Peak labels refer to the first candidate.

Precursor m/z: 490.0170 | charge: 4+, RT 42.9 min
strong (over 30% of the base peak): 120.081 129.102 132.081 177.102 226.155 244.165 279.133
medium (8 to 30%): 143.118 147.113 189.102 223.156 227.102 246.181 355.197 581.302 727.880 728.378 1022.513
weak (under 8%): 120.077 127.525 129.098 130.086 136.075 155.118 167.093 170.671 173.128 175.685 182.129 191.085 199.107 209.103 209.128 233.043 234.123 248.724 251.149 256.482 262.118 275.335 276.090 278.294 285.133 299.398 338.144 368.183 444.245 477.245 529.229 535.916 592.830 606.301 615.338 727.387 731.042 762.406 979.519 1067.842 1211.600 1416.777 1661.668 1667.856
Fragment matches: 129.102 is y1-H2O | 177.102 is a1 | 244.165 is y2 | 120.081 is immonium F | 226.155 is y2-H2O | 728.378 is y6 | 147.113 is y1 | 727.880 is y12++ | 355.197 is y3-H2O | 227.102 is internal PE | 223.156 is internal IH-CO | 581.302 is y5 | 130.086 is y1-NH3 | 262.118 is b2 | 477.245 is internal PEIH | 338.144 is internal HAE | 444.245 is y4 | 727.387 is internal PEIHHI | 615.338 is b10++ | 209.103 is internal HA | 199.107 is internal PE-CO | 285.133 is internal FH | 251.149 is internal IH | 234.123 is a2
Peptide candidates:
#1 (cam)-FGIKPEIHHIFHAEPK | medium, 70%

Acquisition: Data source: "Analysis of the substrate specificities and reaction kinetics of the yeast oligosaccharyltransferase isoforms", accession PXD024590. Sample origin: Saccharomyces cerevisiae. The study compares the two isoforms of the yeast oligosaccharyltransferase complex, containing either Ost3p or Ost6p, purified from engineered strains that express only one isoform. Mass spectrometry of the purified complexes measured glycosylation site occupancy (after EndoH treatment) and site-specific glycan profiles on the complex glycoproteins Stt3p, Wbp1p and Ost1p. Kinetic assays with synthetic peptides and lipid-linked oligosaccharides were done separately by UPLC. The sample: strain: BY4742 derivative; material: purified oligosaccharyltransferase complex; genotype: OST3 complex only (ost6 deletion, OST3 overexpression, OST4-1D4 tag); extract: tryptic peptides, EndoH deglycosylated. Enzymatic digestion was performed using trypsin. Measured on Q Exactive (HCD).